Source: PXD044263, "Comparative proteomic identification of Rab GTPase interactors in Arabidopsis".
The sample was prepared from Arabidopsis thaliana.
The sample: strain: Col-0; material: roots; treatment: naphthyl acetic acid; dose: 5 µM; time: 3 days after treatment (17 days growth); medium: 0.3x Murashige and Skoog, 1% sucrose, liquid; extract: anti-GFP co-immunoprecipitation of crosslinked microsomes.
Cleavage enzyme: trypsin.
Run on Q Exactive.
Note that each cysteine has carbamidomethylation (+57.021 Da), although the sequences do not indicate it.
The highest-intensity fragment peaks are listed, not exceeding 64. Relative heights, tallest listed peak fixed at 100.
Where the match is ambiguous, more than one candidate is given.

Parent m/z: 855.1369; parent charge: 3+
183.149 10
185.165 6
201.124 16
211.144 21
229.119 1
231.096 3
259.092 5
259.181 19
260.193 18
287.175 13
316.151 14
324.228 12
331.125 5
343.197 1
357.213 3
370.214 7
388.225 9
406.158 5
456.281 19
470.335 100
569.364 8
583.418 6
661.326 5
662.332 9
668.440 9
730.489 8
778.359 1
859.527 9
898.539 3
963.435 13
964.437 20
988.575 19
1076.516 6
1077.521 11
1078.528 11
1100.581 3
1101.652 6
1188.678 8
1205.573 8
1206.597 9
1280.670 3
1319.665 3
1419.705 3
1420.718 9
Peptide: LVKDIVTESDQFSIEEFIPLLK (0.99)
Modifications: none | Elemental formula: C119H191N25O37 | Calculated mass: 2562.3833 Da | Bond coverage: 13 of 21 | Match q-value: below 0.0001
Labelled peaks: int. IP-CO 183.15, a(2) 185.17, int. VT 201.12, int. IP 211.14, int. DI 229.12, int. TE 231.10, int. EE 259.09, y(2) 260.19, b(3)-NH3 324.23, int. SDQ 331.13, int. VKD 343.20, int. KDI 357.21, int. EEF 406.16, b(4) 456.28, y(4) 470.34, b(5) 569.36, y(5) 583.42, b(6) 668.44, y(6) 730.49, y(7) 859.53, b(8) 898.54, y(8) 988.58, b(10) 1100.58, y(9) 1101.65, y(10) 1188.68